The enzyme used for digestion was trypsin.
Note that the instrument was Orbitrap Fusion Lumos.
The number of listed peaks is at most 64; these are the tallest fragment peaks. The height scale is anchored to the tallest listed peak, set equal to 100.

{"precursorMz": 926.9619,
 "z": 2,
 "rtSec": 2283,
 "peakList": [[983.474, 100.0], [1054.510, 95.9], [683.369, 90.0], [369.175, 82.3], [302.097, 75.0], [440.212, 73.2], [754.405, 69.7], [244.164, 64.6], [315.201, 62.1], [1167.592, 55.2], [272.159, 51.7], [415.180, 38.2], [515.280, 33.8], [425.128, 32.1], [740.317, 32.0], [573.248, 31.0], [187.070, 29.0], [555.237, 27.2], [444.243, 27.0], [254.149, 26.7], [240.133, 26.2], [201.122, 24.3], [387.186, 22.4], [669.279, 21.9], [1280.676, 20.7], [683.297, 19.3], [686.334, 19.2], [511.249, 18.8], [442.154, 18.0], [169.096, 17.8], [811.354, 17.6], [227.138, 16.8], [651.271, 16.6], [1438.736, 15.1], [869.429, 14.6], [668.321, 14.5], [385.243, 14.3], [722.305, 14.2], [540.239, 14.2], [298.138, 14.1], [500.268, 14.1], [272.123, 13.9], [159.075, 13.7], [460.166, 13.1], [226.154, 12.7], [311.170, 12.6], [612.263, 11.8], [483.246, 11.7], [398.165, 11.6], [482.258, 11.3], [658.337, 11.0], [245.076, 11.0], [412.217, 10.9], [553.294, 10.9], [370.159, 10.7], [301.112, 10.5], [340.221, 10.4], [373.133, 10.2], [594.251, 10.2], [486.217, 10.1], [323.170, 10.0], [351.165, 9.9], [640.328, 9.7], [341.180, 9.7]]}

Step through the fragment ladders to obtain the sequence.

The 2+ precursor ion, m/z 926.9619, has neutral mass 1851.909 Da.

y ions read from the C-terminal end; the starting point is water plus a proton (19.018):
y2 244.164: +225.146 = a gap, perhaps K + P
y3 315.201: +71.037 = A
y4 444.243: +129.042 = E
y5 515.280: +71.037 = A
y7 683.369: +168.089 = a gap, perhaps A + P
y8 754.405: +71.036 = A
y9 869.429: +115.024 = D
y? 983.474: +114.045 = a mass that would fit N, or G + G
y? 1054.510: +71.036 = A
y? 1167.592: +113.082 = L/I
y? 1280.676: +113.084 = L/I
y? 1438.736: +158.060 = a gap, perhaps A + S, or G + T
Remainder from the last y ion to MH+: 414.18 = a stretch of undetermined residues

b series, read from the N-terminus, starting from a proton (1.007):
b? 187.070: +186.063 = a gap, perhaps W, or A + D, or E + G
b? 302.097: +115.027 = D
b? 415.180: +113.083 = L/I
b? 573.248: +158.068 = a gap, perhaps A + S, or G + T
b? 686.334: +113.086 = L/I

Reading, N- to C-terminus: <gap 186.063>DL<gap 158.068>LLA<gap 114.045>DA<gap 168.089>AEA<gap 225.146> (unresolved stretches are given as masses). L stands for leucine or isoleucine, which have the same mass.

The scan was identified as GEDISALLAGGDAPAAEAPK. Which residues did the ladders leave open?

186.063 = GE (calculated 186.064)
158.068 = SA (calculated 158.069)
114.045 = GG (calculated 114.043)
168.089 = PA (calculated 168.090)
225.146 = PK (calculated 225.148)
The peptide's calculated mass is 1851.921 Da.

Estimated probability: 99%
Fragment annotation:
244.16  y2
315.20  y3
444.24  y4
515.28  y5
683.37  y7
754.41  y8
869.43  y9
983.47  y11
1054.51  y12
1167.59  y13
1280.68  y14
1438.74  y16
187.07  b2
302.10  b3
415.18  b4
573.25  b6
686.33  b7
226.15  y2-H2O
227.14  y2-NH3
555.24  b6-H2O
668.32  b7-H2O
159.08  a2
387.19  a4
658.34  a7
169.10  int AP
201.12  int IS
240.13  int APA
245.08  int ED
254.15  int ISA-H2O
272.12  int AAE
272.16  int ISA
298.14  int EAP
301.11  int AGGD
311.17  int APAA
369.18  int PAAE
385.24  int ISAL
440.21  int PAAEA